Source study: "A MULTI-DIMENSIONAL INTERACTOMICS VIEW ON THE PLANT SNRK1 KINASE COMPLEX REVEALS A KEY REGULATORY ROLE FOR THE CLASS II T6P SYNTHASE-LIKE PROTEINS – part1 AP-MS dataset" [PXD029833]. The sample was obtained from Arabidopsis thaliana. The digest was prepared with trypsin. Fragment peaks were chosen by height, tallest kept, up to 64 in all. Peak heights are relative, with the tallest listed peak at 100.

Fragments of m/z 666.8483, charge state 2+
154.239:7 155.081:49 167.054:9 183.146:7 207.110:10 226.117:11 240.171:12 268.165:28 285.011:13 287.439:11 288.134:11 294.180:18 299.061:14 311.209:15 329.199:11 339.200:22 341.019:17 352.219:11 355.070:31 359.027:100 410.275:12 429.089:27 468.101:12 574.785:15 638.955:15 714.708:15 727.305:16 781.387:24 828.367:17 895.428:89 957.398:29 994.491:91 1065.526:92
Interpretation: GPLAVNTRPSSSF
Confidence: very likely, 90%
Precursor mass error: -1.0 ppm
Matched intensity: 49%
Measured neutral mass: 1331.682 Da
What each peak is:
- 1065.526: y10
- 994.491: y9
- 895.428: y8
- 155.081: b2
- 268.165: b3
- 781.387: y7
- 339.200: b4
- 311.209: a4
- 240.171: a3